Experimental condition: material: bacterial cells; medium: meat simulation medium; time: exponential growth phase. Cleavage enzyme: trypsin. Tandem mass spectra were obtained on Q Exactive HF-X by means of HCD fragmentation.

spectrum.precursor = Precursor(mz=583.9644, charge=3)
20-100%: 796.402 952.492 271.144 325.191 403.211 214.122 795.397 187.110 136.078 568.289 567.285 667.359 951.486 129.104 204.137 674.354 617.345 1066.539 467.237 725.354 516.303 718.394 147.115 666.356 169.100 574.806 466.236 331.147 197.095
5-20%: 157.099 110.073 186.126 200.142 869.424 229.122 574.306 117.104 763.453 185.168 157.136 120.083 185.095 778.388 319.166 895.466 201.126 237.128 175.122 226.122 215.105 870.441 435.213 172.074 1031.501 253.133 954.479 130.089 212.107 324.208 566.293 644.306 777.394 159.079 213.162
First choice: GM(+15.99)RPWPGAYTTLGGNR
How sure: probable, 90%
Modifications: oxidation on M2
Chemical formula: C76H116N24O22S
Error: +17.0 ppm
Intensity explained: 19%
Cleavages seen: 8 of 15
Source protein: Methionyl-tRNA formyltransferase (fmt, A0AAW8R7H3)
Protein positions: 227-242
Organism: Carnobacterium divergens
Precursor neutral mass: 1748.871 Da
Order taken from the database: G1-W5, P6-G7, G13-N15
Fragment assignments:
- Imm-Y, 136.078
- y1, 175.122
- y4, 403.211
- b8^2, 435.213
- y5, 516.303
- y6, 617.345
- b5, 644.306
- y7, 718.394
- b8, 869.424
- y9, 952.492